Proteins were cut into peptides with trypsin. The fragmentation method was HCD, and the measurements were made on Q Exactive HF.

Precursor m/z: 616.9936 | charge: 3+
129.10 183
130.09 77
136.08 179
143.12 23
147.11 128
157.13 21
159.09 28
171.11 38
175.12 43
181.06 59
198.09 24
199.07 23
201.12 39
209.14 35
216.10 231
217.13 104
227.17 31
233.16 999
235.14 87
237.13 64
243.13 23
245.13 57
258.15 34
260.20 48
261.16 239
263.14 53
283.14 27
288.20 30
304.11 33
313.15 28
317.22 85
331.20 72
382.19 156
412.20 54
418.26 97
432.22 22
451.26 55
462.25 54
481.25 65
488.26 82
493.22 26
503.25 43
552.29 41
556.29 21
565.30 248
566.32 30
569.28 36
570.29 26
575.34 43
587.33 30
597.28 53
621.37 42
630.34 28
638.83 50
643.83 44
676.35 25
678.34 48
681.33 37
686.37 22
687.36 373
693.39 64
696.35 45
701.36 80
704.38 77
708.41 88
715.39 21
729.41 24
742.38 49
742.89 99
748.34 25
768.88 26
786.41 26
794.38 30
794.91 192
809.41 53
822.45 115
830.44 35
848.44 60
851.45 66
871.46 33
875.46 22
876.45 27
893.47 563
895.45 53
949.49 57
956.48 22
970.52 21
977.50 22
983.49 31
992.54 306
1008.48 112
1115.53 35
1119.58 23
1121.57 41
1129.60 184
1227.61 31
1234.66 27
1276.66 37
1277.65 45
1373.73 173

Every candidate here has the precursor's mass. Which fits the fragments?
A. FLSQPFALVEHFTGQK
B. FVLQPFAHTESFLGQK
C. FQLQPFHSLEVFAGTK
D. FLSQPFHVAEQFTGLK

Best fit: D

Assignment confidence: almost certain, 99%
What each peak is: 233.16 [a2] | 893.47 [y8] | 687.36 [y12²⁺] | 992.54 [y9] | 565.30 [y10²⁺] | 261.16 [b2] | 216.10 [internal SQ] | 794.91 [y14²⁺] | 1129.60 [y10] | 129.10 [y1-H2O] | 1373.73 [y12] | 382.19 [internal PFH] | 147.11 [y1] | 822.45 [y7] | 217.13 [internal PF-CO] | 742.89 [y13-NH3²⁺] | 418.26 [y4] | 317.22 [y3] | 488.26 [y9-NH3²⁺] | 130.09 [y1-NH3] | 851.45 [y15²⁺] | 481.25 [internal PFHV] | 693.39 [y6] | 237.13 [internal HV] | 245.13 [internal PF] | 638.83 [y11²⁺] | 742.38 [y13-H2O²⁺] | 260.20 [y2] | 552.29 [internal PFHVA] | 201.12 [y4-NH3²⁺] | 171.11 [internal VA] | 1276.66 [y11] | 681.33 [internal PFHVAE] | 209.14 [internal HV-CO] | 313.15 [internal SQP] | 876.45 [y8-NH3] | 786.41 [y14-NH3²⁺] | 198.09 [internal SQ-H2O] | 143.12 [internal VA-CO] | 875.46 [y8-H2O] | 556.29 [y10-H2O²⁺]